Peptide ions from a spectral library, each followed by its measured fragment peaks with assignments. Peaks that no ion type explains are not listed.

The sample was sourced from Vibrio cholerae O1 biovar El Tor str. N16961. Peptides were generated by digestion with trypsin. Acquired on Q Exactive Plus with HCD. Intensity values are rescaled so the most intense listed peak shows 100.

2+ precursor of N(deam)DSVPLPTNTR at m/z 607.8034
1) 175.118 -> I=4.6 = y1
2) 183.148 -> I=5.9 = PL-CO internal
3) 211.143 -> I=4.7 = PL internal
4) 216.097 -> I=3.8 = TN internal
5) 231.060 -> I=11.1 = b2
6) 294.656 -> I=2.3 = y5^2
7) 300.081 -> I=37.3 = b3-H2O
8) 318.091 -> I=11.3 = b3
9) 399.148 -> I=7.5 = b4-H2O
10) 571.281 -> I=2.9 = y5-NH3
11) 588.306 -> I=23.4 = y5
12) 701.395 -> I=2.3 = y6
13) 781.419 -> I=2.9 = y7-NH3
14) 798.442 -> I=100.0 = y7
Match probability: 99%